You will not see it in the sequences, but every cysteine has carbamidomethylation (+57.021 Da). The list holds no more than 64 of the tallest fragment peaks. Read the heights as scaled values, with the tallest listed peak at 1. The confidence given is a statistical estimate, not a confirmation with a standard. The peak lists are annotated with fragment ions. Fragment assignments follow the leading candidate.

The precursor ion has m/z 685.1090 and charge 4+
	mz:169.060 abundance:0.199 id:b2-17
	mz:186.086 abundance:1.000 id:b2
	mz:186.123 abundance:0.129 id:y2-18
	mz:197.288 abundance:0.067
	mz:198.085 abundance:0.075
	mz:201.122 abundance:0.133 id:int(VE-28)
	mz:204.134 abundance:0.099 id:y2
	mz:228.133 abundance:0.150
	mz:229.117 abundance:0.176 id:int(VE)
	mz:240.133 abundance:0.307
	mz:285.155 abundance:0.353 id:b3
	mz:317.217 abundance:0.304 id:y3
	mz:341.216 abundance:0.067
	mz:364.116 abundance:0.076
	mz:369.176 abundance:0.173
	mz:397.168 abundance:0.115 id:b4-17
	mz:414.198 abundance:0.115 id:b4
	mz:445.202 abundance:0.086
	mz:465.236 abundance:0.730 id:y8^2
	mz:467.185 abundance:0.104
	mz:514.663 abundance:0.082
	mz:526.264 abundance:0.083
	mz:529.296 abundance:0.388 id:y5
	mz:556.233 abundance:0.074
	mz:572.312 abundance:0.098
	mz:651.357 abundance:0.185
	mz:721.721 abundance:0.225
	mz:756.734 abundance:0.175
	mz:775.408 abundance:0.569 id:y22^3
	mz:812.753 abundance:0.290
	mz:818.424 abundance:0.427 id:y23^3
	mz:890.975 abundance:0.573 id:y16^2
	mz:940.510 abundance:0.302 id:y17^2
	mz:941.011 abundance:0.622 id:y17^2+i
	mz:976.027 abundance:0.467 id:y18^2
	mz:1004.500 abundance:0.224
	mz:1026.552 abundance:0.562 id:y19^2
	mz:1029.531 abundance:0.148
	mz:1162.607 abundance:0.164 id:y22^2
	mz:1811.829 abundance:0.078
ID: ANVEGSQTAVASVRPILDERDPDLGK (fairly high)
Mods: none | Precursor mass error: +1.0 ppm | Bond coverage: 11 of 25 | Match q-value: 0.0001 | Protein match: UPF0409 lipoprotein (MSMEI_5270, I7FS93) | Residues: 308-333 | Species: Mycolicibacterium smegmatis

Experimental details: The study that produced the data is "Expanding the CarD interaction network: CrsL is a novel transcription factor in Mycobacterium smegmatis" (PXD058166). Sample source (organism): Mycolicibacterium smegmatis. Protease: trypsin. Peptides were fragmented with HCD and the spectra were recorded on Orbitrap Fusion Lumos.